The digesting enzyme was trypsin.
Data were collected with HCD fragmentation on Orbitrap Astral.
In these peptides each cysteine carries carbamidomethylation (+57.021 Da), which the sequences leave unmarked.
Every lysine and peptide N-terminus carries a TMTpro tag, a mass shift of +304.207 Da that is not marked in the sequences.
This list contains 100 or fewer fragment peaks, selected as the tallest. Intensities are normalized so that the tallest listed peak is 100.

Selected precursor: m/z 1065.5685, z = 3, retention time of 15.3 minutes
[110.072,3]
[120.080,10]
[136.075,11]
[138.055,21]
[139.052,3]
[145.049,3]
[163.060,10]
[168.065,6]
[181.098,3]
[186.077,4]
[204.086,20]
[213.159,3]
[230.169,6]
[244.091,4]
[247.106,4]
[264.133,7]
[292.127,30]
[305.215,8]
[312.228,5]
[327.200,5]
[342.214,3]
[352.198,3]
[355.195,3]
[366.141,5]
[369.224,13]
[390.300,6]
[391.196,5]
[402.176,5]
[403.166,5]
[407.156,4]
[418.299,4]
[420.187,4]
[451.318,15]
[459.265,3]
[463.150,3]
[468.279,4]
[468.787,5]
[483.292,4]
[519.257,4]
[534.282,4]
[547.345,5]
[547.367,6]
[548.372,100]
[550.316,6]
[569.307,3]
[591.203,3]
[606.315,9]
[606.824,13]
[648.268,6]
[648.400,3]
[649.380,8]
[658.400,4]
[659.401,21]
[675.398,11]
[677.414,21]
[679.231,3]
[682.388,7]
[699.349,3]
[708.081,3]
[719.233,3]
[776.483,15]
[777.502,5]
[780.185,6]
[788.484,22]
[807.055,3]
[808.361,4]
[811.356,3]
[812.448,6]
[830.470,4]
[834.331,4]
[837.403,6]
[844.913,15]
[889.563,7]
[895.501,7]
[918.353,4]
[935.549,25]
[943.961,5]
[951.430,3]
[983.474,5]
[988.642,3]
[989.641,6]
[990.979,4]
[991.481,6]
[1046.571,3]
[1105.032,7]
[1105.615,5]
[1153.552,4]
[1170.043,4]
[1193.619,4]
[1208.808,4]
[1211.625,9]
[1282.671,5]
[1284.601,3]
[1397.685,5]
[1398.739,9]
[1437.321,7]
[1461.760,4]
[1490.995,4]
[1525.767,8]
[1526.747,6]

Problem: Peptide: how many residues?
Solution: Residue count: 21.

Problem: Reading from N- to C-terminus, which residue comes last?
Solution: K, lysine.

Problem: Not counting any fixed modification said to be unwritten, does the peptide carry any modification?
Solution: Yes. Mods: oxidation on M7.

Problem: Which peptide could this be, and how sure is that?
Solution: {"LEQLFEM(ox)ADQYQYQVVLVEPK": "very high, 99%"}

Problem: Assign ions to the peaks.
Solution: 451.318 y_1; 548.372 y_2; 677.414 y_3; 776.483 y_4; 889.563 y_5; 988.642 y_6; 418.299 b_1; 547.345 b_2; 675.398 b_3; 788.484 b_4; 935.549 b_5; 1211.625 b_7; 1282.671 b_8; 1397.685 b_9; 1525.767 b_10; 659.401 y_3-H2O; 1046.571 b_6-H2O; 1193.619 b_7-H2O; 1461.760 b_10-CH4SO; 390.300 a_1; 213.159 internal VL; 244.091 internal DQ; 264.133 internal QY-CO; 292.127 internal QY; 312.228 internal VVL; 327.200 internal QVV; 391.196 internal YQV; 407.156 internal DQY; 420.187 internal QYQ; 463.150 internal EM(ox)AD; 519.257 internal QYQV; 120.080 F immonium; 136.075 Y immonium; 305.215 intact tag

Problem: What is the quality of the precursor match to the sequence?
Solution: Using the theoretical m/z of 1065.5695, one obtains an error of -0.9 ppm.

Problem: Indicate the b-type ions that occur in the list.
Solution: b1, b2, b3, b4, b5, b7, b8, b9 and b10.

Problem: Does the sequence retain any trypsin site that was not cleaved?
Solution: Missed cleavages: none.